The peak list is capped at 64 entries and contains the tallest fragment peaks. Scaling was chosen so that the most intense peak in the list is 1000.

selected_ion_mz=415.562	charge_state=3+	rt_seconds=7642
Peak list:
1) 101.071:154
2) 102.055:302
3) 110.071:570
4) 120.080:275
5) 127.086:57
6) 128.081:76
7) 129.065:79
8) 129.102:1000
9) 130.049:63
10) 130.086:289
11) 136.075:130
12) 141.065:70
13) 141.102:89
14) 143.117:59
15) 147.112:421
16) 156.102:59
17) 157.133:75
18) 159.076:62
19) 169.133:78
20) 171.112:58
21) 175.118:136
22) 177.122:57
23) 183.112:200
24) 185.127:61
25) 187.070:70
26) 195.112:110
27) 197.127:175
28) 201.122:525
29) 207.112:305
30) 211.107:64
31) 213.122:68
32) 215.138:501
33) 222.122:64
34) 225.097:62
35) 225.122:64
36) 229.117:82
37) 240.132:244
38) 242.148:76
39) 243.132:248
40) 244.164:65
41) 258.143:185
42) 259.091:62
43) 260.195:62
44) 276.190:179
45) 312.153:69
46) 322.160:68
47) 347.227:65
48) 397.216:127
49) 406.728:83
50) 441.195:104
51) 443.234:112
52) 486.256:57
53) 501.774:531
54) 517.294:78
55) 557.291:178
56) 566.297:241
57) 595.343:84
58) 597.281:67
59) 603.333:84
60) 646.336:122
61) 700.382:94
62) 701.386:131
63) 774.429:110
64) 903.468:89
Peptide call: LEVEKEELQK
Conf.: almost certain, 99%
Other possibilities: -
Theoretical neutral mass: 1243.6660 Da
Share of listed intensity explained: 46%
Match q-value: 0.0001
Precursor neutral mass: 1243.664 Da
Order taken from the database: E7-Q9
Peak assignments: 101.071 [Q immonium] | 102.055 [E immonium] | 129.102 [y(1)-H2O] | 130.086 [y(1)-NH3] | 147.112 [y(1)] | 215.138 [a(2)] | 225.122 [b(2)-H2O] | 243.132 [b(2)] | 258.143 [y(2)-NH3] | 443.234 [y(7)-H2O 2+] | 486.256 [internal EVEK] | 501.774 [y(8) 2+] | 517.294 [y(4)] | 557.291 [y(9)-H2O 2+] | 566.297 [y(9) 2+] | 646.336 [y(5)] | 774.429 [y(6)] | 903.468 [y(7)]

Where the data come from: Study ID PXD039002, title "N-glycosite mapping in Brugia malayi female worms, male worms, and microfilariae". Taxon: Brugia malayi. Conditions of this sample: material: whole worms; time: adult male; treatment: PNGase F deglycosylation in 18O water; extract: total tryptic peptides (no enrichment). For digestion, trypsin was used. The mass spectrometer used for acquisition was Q Exactive.